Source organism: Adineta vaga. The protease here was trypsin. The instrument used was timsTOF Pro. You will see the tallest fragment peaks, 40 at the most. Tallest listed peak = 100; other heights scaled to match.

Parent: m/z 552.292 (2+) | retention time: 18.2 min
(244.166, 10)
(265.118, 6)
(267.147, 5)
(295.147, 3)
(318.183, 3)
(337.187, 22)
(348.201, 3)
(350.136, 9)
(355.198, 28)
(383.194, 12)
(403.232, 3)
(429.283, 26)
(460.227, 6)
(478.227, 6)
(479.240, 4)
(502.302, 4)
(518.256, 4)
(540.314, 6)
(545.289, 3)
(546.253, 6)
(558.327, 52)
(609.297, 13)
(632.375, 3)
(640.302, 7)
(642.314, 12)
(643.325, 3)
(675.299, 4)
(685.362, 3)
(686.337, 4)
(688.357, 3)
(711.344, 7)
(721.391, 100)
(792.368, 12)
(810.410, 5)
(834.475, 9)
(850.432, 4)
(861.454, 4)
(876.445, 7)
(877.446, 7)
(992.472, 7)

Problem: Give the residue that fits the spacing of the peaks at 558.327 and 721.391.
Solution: The step is 163.064; tyrosine (Y) has residue mass 163.063 and matches it.

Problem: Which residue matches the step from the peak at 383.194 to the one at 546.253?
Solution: The residue mass of tyrosine (Y) is 163.063, which matches the gap of 163.059.

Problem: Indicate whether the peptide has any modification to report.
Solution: Yes, the peptide bears cyclisation to pyroglutamate on the N-terminus.

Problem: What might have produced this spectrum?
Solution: (-17.03)-QGTIYEGKPK
Confidence: good

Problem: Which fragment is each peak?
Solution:
y2 244.166
YEG internal 350.136
a4 355.198
b4 383.194
y4 429.283
b9++ 479.240
y5-H2O 540.314
b5 546.253
y5 558.327
b6 675.299
y6 721.391
y7 834.475

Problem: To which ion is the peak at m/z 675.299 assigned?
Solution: The peak at m/z 675.299 is assigned to b6, which represents the first 6 residues (QGTIYE), charge 1+.

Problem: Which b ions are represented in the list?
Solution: b4, b5, b6 and b9.